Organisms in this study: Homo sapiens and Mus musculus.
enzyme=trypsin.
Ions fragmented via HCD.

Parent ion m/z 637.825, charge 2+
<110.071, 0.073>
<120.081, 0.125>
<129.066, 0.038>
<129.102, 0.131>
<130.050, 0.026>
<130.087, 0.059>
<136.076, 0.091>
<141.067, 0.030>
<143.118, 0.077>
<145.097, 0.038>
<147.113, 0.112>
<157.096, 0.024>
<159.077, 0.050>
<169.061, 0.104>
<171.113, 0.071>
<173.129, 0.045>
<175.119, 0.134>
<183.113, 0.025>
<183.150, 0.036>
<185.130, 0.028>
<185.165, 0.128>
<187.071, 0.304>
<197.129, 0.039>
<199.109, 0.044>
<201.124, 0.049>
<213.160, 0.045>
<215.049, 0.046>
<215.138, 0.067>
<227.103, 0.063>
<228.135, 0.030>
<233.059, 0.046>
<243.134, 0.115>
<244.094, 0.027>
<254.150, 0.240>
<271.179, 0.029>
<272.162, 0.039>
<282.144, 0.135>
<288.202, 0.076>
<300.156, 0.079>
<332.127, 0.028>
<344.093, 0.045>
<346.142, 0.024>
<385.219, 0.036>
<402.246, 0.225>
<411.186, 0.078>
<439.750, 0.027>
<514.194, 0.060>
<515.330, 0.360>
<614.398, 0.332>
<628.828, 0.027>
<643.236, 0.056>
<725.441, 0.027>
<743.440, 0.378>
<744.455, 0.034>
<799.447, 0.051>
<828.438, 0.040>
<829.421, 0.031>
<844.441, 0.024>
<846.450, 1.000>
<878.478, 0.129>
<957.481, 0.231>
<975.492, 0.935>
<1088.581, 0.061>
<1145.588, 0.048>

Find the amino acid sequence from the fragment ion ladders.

In neutral form, the 2+ precursor at m/z 637.825 has a mass of 1273.635 Da.

The y ions, taken from the C-terminus, build up from water plus a proton (19.018):
y1 175.119: +156.101 = R
y2 288.202: +113.083 = L/I
y3 402.246: +114.044 = N
y4 515.330: +113.084 = L/I
y5 614.398: +99.068 = V
y6 743.440: +129.042 = E
y7 846.450: +103.010 = C
y8 975.492: +129.042 = E
y9 1088.581: +113.089 = L/I
y10 1145.588: +57.007 = G
From the last y ion to the whole peptide (MH+): 129.05 = E

b ladder from the N-terminus, baseline proton = 1.007:
b? 187.071: +186.064 = a gap that may be W, or A + D, or E + G (this step gives no order)
b? 300.156: +113.085 = L/I

It matches EGIECEVINLR, which is 1273.634 Da by calculation. Telling L from I takes more than these masses.

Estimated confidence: confident, 99%
Peaks accounted for: 846.450 y7; 975.492 y8; 743.440 y6; 515.330 y4; 614.398 y5; 187.071 b2; 957.481 y8-H2O; 402.246 y3; 282.144 b3-H2O; 175.119 y1; 185.165 int(VI-CO); 243.134 int(IE); 169.061 b2-H2O; 300.156 b3; 411.186 b4-H2O; 143.118 int(GI-CO); 288.202 y2; 171.113 int(GI); 215.138 int(IE-CO); 1088.581 y9; 514.194 b5-H2O; 643.236 b6-H2O; 159.077 a2; 1145.588 y10; 233.059 int(EC); 215.049 int(EC-H2O); 213.160 int(VI); 828.438 y7-H2O; 272.162 a3; 385.219 y3-NH3; 829.421 y7-NH3; 228.135 int(IN); 271.179 y2-NH3; 332.127 int(CEV); 346.142 int(IEC)